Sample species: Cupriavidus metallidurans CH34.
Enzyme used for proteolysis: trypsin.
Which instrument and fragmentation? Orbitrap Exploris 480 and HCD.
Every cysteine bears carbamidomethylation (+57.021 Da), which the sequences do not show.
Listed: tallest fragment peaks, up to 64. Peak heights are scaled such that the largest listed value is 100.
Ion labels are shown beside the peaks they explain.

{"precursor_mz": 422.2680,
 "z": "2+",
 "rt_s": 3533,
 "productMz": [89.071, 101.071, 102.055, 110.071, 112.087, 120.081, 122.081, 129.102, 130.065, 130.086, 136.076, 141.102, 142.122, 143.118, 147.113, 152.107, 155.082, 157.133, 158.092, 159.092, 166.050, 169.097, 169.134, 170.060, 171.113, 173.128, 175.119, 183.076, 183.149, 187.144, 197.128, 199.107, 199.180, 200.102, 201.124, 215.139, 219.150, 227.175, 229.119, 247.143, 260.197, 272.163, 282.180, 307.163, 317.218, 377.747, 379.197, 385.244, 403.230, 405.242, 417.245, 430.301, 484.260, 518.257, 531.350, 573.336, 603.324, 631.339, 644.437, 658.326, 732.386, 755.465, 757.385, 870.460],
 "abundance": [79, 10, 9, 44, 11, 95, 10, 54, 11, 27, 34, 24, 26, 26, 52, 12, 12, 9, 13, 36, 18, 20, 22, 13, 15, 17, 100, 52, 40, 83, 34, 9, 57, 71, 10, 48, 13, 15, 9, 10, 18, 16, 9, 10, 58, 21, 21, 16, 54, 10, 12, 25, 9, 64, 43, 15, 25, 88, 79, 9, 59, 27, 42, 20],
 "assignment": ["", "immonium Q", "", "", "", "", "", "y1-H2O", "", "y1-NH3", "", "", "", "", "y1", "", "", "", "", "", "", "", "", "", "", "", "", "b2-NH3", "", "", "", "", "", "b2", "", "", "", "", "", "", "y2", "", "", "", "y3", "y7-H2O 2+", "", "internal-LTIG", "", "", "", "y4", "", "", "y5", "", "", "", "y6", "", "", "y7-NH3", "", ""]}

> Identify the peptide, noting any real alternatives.
AQLTIGLK, very strong
Probably co-isolated: LTIDLDR (2+, m/z 423.24): 175.119 y1, 215.139 b2, 403.230 y3, 518.257 y4, 631.339 y5, 732.386 y6